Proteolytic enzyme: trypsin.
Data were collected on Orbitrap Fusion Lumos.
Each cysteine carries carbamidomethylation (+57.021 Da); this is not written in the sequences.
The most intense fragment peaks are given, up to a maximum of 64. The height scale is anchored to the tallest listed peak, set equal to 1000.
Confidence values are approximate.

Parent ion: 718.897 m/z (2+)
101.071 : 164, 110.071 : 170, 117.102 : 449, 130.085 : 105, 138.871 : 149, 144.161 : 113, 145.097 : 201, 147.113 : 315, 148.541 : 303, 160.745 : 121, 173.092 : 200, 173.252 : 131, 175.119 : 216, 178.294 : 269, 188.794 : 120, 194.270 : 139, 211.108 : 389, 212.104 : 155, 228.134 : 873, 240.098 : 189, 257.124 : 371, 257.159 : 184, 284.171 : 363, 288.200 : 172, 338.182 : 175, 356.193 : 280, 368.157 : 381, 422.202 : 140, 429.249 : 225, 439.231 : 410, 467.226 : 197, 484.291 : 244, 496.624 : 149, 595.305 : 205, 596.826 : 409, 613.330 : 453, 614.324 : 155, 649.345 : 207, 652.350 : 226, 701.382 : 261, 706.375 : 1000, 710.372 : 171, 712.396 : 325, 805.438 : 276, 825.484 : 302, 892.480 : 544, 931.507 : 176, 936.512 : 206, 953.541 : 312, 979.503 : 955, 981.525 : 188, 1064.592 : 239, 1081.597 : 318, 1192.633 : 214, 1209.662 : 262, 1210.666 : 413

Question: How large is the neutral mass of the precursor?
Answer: The m/z less the proton mass (1.00728), all multiplied by 2, is 1435.779 Da.

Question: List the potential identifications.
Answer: {"VQQQQLVESLHK": "confident, 99%"}

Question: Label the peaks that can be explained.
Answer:
* 228.134 = b2
* 613.330 = y5
* 211.108 = b2-NH3
* 284.171 = y2
* 712.396 = y6
* 1081.597 = y9
* 147.113 = y1
* 953.541 = y8
* 825.484 = y7
* 356.193 = b3
* 1209.662 = y10
* 484.291 = y4
* 1192.633 = y10-NH3
* 936.512 = y8-NH3
* 467.226 = b4-NH3
* 338.182 = b3-H2O
* 110.071 = immonium H
* 101.071 = immonium Q
* 130.085 = y1-NH3